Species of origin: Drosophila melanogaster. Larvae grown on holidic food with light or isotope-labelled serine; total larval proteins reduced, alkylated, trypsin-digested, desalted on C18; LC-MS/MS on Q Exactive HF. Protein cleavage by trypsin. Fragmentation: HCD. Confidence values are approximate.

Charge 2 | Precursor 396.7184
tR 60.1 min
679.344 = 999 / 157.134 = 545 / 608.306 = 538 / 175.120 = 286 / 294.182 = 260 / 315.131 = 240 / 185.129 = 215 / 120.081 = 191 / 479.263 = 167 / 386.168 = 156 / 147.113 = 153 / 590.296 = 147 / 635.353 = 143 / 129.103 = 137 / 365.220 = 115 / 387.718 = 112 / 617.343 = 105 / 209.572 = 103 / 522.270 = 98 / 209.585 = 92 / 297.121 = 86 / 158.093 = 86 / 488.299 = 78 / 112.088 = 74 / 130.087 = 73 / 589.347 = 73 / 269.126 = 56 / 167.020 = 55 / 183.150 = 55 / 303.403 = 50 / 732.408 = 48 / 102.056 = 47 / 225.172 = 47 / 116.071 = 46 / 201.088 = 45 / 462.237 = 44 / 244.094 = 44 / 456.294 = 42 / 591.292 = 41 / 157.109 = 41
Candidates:
* LAENAFK	99%
Elemental formula: C36H57N9O11
Theoretical neutral mass: 791.4178 Da
Precursor mass error: +5.7 ppm
Bonds covered: 6 of 6
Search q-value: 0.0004
Taxon: Drosophila melanogaster
Neutral mass: 791.422 Da
Residues the ladder does not order: none
Fragment matches: 679.344 y6 | 157.134 a2 | 608.306 y5 | 294.182 y2 | 315.131 internal-AEN | 185.129 b2 | 120.081 imm(F) | 479.263 y4 | 386.168 internal-AENA | 147.113 y1 | 590.296 y5-H2O | 129.103 y1-H2O | 365.220 y3 | 297.121 internal-AEN-H2O | 130.087 y1-NH3 | 102.056 imm(E) | 201.088 internal-AE | 462.237 y4-NH3 | 244.094 internal-EN